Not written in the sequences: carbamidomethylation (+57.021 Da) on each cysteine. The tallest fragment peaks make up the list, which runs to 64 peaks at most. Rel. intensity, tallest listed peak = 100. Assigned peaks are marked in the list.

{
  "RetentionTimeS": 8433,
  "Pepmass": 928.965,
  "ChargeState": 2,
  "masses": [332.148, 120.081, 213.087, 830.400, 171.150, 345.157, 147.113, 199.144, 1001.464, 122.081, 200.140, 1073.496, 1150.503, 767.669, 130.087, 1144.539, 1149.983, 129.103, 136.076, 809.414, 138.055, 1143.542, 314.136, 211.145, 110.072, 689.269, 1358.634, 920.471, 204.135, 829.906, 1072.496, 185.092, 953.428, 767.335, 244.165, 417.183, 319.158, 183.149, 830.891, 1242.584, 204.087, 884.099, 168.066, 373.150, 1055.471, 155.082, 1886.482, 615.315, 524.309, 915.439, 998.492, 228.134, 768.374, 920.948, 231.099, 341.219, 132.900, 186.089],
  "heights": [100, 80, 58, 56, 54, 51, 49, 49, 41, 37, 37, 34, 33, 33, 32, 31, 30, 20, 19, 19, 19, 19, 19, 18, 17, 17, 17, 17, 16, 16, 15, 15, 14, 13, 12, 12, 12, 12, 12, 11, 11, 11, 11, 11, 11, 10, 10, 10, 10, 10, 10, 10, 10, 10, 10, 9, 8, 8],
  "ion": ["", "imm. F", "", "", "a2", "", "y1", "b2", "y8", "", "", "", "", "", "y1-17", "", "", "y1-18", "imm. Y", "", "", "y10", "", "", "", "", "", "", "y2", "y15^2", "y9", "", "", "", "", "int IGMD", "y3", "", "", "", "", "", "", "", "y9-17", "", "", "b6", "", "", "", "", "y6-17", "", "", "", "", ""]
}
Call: VVIGMDVAASEFYRN[+0.9840]GK
Certainty: 0.99
PTMs: deamidation on N15
Theoretical neutral mass: 1855.9138 Da
Matched intensity: 35%
From protein: Beta-enolase (ENO3, P13929)

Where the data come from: The sample analysed here came from Homo sapiens. Conditions of this sample: method: Q Exactive, LC-MS/MS. Enzyme used for proteolysis: trypsin. Fragmentation used: HCD.